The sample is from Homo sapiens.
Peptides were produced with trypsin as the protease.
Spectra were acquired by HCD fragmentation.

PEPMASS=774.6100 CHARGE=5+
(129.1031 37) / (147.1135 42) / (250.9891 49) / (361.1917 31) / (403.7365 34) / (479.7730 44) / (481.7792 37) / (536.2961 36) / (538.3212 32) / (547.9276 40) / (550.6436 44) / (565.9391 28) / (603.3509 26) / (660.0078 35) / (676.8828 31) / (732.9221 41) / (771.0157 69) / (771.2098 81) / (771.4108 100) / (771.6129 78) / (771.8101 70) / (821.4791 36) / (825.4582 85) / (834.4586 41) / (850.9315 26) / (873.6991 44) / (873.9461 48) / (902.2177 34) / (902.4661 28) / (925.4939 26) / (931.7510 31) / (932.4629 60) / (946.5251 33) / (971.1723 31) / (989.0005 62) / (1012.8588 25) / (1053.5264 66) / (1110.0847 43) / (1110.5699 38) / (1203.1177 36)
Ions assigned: 129.1031 -> y1-H2O; 147.1135 -> y1; 361.1917 -> b6 2+; 479.7730 -> y8 2+; 481.7792 -> b8 2+; 536.2961 -> b4; 538.3212 -> b9 2+; 550.6436 -> b14 3+; 732.9221 -> b12 2+; 771.0157 -> precursor-NH3 5+; 771.2098 -> precursor-NH3 5+ isotope; 771.4108 -> precursor-NH3 5+ 2nd isotope; 771.6129 -> precursor-NH3 5+ 3rd isotope; 821.4791 -> y7; 825.4582 -> b14 2+; 834.4586 -> b7; 850.9315 -> y14 2+; 932.4629 -> y15 2+; 946.5251 -> b16 2+; 989.0005 -> y16 2+; 1053.5264 -> y17 2+
Peptide: RLEHQGIKIEFIGQIELYYDRGNHHEFVSLVK selected as M+1 (confidence 0.90)
Modified residues: none; Calculated monoisotopic mass: 3867.0220 Da; Explained intensity: 61%; Protein's organism: Homo sapiens; Residues whose order the peaks leave open: R1-H4, Q5-G6, E10-I12, G13-Q14, Y19-H24, E26-V31